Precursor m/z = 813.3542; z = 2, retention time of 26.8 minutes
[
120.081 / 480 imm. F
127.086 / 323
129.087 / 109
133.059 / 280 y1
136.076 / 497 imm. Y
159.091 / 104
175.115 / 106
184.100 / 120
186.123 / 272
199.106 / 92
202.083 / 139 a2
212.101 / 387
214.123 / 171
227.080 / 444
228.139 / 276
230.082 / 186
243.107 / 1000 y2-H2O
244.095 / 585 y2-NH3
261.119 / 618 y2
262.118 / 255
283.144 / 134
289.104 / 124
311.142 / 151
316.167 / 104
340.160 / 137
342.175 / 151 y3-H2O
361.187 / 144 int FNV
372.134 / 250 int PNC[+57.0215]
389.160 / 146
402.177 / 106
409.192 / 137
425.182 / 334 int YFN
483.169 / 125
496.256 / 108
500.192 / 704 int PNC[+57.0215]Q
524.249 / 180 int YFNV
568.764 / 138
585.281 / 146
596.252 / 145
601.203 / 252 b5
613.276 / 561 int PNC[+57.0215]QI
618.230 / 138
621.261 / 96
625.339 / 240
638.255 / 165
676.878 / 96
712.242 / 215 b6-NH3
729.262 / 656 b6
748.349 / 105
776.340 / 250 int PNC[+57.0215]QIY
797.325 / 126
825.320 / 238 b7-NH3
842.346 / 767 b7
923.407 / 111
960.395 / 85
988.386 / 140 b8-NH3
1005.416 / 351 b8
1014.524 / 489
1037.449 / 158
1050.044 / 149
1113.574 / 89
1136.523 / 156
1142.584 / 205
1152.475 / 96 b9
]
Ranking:
* [+57.0215]-GDPNC[+57.0215]QIYFNVQN - 0.45
* GD[+57.0215]PNC[+57.0215]QIYFNVQN - 0.25

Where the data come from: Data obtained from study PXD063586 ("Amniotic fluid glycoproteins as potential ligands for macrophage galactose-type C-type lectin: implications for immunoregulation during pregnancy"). The material is from Homo sapiens. The study tests whether human amniotic fluid glycoproteins bind the macrophage galactose-type C-type lectin (MGL, CLEC10A), a possible immunoregulatory route during pregnancy. Amniotic fluid proteins were isolated by MGL pull-down and by the GalNAc-binding lectins WFL and VVL, and identified by LC-MS/MS. MGL-isolated proteins were also separated by gel into fractions. Sample details: material: amniotic fluid. Digested with trypsin. Instrument: Orbitrap Exploris 480.